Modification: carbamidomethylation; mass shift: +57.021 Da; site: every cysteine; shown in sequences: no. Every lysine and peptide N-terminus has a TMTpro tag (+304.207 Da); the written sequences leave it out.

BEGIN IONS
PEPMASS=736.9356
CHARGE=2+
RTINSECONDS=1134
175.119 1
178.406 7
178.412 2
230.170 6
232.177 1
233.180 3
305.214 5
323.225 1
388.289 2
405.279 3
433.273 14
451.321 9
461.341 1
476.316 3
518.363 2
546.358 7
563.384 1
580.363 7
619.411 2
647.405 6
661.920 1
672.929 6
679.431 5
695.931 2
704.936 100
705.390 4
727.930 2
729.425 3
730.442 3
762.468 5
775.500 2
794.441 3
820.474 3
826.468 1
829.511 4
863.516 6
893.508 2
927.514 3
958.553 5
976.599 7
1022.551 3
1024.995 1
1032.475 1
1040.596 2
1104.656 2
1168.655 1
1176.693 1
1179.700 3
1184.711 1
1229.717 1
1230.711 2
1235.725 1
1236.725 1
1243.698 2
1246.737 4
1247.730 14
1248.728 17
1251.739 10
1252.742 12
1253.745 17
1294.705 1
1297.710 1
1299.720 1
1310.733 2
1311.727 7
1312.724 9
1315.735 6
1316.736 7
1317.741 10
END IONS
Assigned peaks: [(451.321, "y1"), (580.363, "y2"), (679.431, "y3"), (826.468, "y4"), (927.514, "y5"), (1040.596, "y6"), (433.273, "b1"), (546.358, "b2"), (647.405, "b3"), (794.441, "b4"), (893.508, "b5"), (1022.551, "b6"), (762.468, "y4-64"), (863.516, "y5-64"), (976.599, "y6-64"), (730.442, "b4-64"), (829.511, "b5-64"), (958.553, "b6-64"), (405.279, "a1"), (518.363, "a2"), (619.411, "a3"), (704.936, "parent-64^2+"), (727.930, "parent-18^2+"), (305.214, "whole tag")]
Sequences that fit:
* QLTM(ox)VEK: 99%
PTMs: oxidation on M4
Theoretical neutral mass: 1471.8565 Da
Bond coverage: 6 of 6
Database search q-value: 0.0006
Protein match: Rab proteins geranylgeranyltransferase component A 1 (CHM, P24386)
Protein positions: 286-292
Observed mass: 1471.857 Da
Stretches of unproven order: none

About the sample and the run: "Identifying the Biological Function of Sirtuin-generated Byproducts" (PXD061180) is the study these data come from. organism=Homo sapiens. Sample details: strain: HCT116; material: cell lysate; extract: soluble fraction after 48-58 °C heat gradient; multiplexed treatments: water control, O-acetyl-ADP-ribose, ADP-ribose, nicotinamide, NAD, AMP (1 mM each). enzyme=trypsin. The measurements used Orbitrap Fusion Lumos as the mass spectrometer and HCD for fragmentation.